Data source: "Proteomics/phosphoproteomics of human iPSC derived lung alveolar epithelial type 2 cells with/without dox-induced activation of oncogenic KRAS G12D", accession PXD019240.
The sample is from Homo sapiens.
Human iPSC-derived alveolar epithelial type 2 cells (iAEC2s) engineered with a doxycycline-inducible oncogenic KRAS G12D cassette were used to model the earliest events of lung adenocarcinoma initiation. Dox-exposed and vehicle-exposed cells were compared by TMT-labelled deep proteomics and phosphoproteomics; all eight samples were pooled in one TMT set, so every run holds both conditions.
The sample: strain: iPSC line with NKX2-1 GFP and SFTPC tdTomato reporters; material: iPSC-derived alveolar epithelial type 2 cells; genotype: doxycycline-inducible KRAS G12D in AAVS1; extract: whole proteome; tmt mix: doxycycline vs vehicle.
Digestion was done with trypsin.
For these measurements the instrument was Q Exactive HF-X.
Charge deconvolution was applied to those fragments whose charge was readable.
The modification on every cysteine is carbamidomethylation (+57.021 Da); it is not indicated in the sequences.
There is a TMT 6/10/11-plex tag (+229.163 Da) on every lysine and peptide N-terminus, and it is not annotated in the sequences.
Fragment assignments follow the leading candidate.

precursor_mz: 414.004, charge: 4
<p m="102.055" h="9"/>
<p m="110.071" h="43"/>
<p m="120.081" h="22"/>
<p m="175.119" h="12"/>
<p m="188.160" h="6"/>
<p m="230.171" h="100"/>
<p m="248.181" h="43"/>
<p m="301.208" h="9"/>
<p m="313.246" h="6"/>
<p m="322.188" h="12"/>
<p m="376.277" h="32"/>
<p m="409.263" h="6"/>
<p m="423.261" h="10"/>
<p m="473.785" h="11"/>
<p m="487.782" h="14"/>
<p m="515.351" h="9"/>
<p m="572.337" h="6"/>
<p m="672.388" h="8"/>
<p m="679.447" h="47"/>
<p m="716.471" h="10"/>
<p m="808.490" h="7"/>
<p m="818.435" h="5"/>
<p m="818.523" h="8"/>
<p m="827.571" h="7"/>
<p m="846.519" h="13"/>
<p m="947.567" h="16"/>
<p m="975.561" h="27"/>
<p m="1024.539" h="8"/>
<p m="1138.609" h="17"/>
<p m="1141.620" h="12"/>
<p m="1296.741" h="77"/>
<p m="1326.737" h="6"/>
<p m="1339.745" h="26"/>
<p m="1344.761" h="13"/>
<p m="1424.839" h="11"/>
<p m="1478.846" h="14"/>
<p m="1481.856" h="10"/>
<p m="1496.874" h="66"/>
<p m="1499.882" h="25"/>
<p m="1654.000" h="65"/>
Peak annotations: 376.277 [y(1) +K], 679.447 [y(3) +FR], 808.490 [y(4) +Q[Deamidated]], 716.471 [b(2) +EK], 423.261 [b(3)(2+) +E], 487.782 [b(4)(2+) +Q[Deamidated]], 515.351 [y(2)-17], 102.055 [immonium E], 120.081 [immonium F], 230.171 [tag ion]
Rank 1: EKEQ[Deamidated]FRK, probability 98%
PTMs: deamidation on Q4
Formula: C66[13C]12H128N15[15N]3O20
Calculated mass: 1651.9866 Da
Share of listed intensity explained: 31%
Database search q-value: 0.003
Source protein: Heterogeneous nuclear ribonucleoproteins A2/B1 (HNRNPA2B1, P22626)
Protein positions: 16-22
Species: Homo sapiens
Order taken from the database: E1-K2, F5-R6